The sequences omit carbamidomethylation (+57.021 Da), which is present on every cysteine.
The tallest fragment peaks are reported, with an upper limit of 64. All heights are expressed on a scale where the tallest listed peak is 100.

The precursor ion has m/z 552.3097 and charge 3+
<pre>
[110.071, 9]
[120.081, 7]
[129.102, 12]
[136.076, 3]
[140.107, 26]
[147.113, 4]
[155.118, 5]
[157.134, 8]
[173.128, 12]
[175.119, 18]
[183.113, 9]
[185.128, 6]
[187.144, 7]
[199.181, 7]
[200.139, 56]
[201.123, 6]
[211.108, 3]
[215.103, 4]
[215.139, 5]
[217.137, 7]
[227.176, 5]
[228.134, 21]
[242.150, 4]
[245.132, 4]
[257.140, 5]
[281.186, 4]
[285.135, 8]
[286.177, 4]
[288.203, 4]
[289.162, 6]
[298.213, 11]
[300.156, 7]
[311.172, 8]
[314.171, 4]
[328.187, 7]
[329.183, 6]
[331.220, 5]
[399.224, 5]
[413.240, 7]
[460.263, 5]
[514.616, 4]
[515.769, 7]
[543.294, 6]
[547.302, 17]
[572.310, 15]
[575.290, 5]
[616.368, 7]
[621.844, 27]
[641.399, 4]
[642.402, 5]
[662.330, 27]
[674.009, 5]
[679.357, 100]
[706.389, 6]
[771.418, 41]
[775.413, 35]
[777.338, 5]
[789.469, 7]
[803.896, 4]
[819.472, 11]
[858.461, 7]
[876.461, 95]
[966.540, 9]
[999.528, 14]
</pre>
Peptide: LK[Propionyl]DVLLQVDDERR (probable, 90%)
Calculated mass: 1653.9050 Da
Mass error: +1.4 ppm
Matched intensity: 32%
Bonds covered: 9 of 12
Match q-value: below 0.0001
Protein match: Myosin-9 (MYH9, P35579)
Position in protein: 1844-1856
Species: Homo sapiens
Neutral mass: 1653.907 Da
Fragment assignments:
175.119 → y1
281.186 → b2-NH3
298.213 → b2
328.187 → internal DVL
331.220 → y2
399.224 → internal K[Propionyl]DV
413.240 → b3
460.263 → y3
514.616 → y12+++
515.769 → y8++
572.310 → y9++
575.290 → y4
621.844 → y10++
679.357 → y11++
771.418 → y12++

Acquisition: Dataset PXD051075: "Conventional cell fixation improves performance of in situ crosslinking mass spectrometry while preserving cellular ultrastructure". The study covers Escherichia coli and Homo sapiens. Live, formaldehyde-fixed or fixed+permeabilized A549 cells labeled with 1 mM NHS ester for 30 min, Tris-quenched, formaldehyde reversed by boiling, SP3 cleanup, trypsin digest, C18 ZipTip; nanoLC C18 50 cm, Orbitrap Eclipse DDA stepped HCD. Protease for the digest: trypsin. Note that the data were acquired on Orbitrap Eclipse with HCD fragmentation.